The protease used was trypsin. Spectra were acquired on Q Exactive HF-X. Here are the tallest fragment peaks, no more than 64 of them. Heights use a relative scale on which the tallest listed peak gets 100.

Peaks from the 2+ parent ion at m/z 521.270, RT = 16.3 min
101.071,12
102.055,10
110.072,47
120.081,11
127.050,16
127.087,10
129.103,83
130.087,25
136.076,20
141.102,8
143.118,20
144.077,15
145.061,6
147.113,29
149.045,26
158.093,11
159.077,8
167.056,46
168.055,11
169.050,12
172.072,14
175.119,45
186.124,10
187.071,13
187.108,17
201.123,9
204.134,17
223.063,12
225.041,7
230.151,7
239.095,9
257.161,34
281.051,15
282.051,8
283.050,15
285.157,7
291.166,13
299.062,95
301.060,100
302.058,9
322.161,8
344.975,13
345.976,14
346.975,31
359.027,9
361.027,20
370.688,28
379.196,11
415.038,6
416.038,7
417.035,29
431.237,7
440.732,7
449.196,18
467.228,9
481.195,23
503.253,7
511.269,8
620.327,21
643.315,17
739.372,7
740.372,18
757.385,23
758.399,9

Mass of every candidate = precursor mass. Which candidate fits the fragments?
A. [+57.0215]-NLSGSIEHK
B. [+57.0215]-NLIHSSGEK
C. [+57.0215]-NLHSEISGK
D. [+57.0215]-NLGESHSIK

Choice C ([+57.0215]-NLHSEISGK). The counts of b and y ions that match are 5 for A, 5 for B, 8 for C and 5 for D.

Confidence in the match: 0.90
Interpreted peaks:
  129.103 y1-H2O
  110.072 imm. H
  257.161 a2
  147.113 y1
  130.087 y1-NH3
  757.385 y7
  620.327 y6
  204.134 y2
  187.108 y2-NH3
  144.077 a1
  172.072 b1
  291.166 y3
  379.196 y7^2+
  102.055 imm. E
  186.124 y2-H2O
  467.228 int. LHSE
  285.157 b2
  739.372 y7-H2O